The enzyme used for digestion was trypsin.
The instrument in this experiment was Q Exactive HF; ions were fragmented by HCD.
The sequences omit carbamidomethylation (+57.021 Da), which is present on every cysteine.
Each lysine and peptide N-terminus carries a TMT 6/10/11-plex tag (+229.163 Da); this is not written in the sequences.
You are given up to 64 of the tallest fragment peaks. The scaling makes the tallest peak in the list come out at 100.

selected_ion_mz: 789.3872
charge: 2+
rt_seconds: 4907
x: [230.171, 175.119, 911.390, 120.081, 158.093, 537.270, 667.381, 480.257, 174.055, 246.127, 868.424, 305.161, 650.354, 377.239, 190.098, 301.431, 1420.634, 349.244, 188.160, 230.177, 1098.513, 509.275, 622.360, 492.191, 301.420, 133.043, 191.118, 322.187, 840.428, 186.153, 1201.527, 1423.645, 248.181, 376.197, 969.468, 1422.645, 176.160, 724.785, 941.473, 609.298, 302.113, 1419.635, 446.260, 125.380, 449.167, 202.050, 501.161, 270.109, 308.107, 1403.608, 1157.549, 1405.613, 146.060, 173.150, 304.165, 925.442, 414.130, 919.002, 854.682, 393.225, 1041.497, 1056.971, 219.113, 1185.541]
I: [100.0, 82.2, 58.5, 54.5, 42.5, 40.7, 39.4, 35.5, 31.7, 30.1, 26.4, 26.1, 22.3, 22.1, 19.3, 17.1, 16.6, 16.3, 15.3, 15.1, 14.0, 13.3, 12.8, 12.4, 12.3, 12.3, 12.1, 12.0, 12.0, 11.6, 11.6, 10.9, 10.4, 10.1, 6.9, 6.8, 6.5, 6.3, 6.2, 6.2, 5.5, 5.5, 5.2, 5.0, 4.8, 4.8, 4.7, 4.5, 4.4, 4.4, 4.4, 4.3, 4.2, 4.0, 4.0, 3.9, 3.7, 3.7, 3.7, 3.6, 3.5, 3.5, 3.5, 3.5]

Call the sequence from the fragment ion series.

The precursor's neutral mass is 1576.760 Da, given m/z 789.3872 and charge 2+.

The y series is read from the C-terminus and starts from water plus a proton (19.018):
y1 175.119: +156.101 = R
y2 322.187: +147.068 = F
y3 393.225: +71.038 = A
y4 480.257: +87.032 = S
y5 609.298: +129.041 = E
y(n) 1041.497: +432.199 = residues left unassigned
y(n) 1201.527: +160.030 = C(+57.02)
Difference between MH+ and the last y ion: 376.24 = F with the terminal +229.16

The b series goes from the N-terminus, and its starting value is a proton (1.007):
b1 377.239: +376.232 = F with the terminal +229.16
b2 537.270: +160.031 = C(+57.02)
b3 650.354: +113.084 = L/I
b(n) 868.424: +218.070 = perhaps A + M(+15.99), or M + S (order unknown)
b(n) 969.468: +101.044 = T
b(n) 1098.513: +129.045 = E
b(n) 1185.541: +87.028 = S
Gap from the last b ion to MH+ - H2O: 374.22 = residues left unassigned

That gives FCL[gap 218.070]TESAFR; these steps do not settle the rest. L = Leu or Ile.

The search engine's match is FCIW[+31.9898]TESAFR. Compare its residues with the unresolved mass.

W[+31.9898] accounts for the 218.070 gap (calc. 218.069).
Whole peptide: calculated 1576.755 Da, measured 1576.760.

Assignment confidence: high, 90%
Explained peaks:
175.119: y1
322.187: y2
393.225: y3
480.257: y4
609.298: y5
1041.497: y8
1201.527: y9
377.239: b1
537.270: b2
650.354: b3
868.424: b4
969.468: b5
1098.513: b6
1185.541: b7
158.093: y1-NH3
305.161: y2-NH3
376.197: y3-NH3
911.390: y7-NH3
349.244: a1
509.275: a2
622.360: a3
840.428: a4
941.473: a5
1157.549: a7
191.118: int(AF-CO)
219.113: int(AF)
449.167: int(W[+31.9898]TE)
492.191: int(CIW[+31.9898])
120.081: imm. F
133.043: imm. C(cam)
230.171: intact tag